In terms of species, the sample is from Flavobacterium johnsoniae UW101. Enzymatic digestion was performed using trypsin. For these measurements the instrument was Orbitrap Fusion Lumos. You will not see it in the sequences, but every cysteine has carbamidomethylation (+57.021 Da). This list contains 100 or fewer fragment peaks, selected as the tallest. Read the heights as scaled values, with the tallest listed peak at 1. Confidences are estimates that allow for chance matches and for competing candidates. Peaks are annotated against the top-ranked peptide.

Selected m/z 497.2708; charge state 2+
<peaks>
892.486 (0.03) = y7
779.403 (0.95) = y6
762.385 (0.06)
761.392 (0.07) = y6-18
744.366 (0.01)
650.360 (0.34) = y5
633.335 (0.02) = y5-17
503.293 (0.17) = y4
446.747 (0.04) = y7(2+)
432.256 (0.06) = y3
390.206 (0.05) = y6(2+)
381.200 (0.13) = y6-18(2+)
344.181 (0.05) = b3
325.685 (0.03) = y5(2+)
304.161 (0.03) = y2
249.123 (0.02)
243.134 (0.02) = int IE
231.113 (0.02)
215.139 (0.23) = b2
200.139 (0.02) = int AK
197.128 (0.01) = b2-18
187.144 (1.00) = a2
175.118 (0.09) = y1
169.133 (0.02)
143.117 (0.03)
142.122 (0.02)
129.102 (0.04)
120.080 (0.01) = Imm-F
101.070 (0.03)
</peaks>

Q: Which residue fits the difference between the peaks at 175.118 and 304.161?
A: The separation is 129.043, consistent with glutamate (E) at residue mass 129.043.

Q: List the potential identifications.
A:
- TIEFAKER, 99%